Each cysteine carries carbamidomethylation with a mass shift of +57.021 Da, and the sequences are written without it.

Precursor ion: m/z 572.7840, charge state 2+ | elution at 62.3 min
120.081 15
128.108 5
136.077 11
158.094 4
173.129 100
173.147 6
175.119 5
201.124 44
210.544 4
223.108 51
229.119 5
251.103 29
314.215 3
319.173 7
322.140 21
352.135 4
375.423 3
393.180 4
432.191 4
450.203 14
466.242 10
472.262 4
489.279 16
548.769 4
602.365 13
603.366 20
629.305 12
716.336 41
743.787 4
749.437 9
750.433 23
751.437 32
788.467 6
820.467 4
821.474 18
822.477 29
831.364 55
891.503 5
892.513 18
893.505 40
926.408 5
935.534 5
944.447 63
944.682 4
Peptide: SILDSYFSGR, 99%
Molecular formula: C51H77N13O17
Precursor mass error: -2.3 ppm
Share of listed intensity explained: 58%
Cleavages seen: 7 of 9
Source protein: Formate dehydrogenase (AO090010000579, Q2TWF6)
Location: 360-369
Taxon: Aspergillus oryzae
Measured neutral mass: 1143.553 Da
Fragment ions: 120.081 imm F, 136.077 imm Y, 158.094 y1-17, 173.129 a2, 175.119 y1, 201.124 b2, 223.108 internal-SY-28, 229.119 internal-LD, 251.103 internal-SY, 319.173 y3, 466.242 y4, 629.305 y5, 716.336 y6, 831.364 y7, 944.447 y8

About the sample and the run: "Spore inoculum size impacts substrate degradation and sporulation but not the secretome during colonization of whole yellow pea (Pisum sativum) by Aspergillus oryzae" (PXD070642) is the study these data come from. The study's record names Lathyrus oleraceus and Aspergillus oryzae RIB40. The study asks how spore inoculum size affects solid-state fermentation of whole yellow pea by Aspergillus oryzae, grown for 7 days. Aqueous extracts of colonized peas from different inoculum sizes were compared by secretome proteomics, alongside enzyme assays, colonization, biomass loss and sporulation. Recorded for this sample: material: aqueous extract of colonized pea; time: 7 days; medium: whole yellow pea (solid-state fermentation). The sample was digested using trypsin. The peptides were measured on Orbitrap Exploris 480.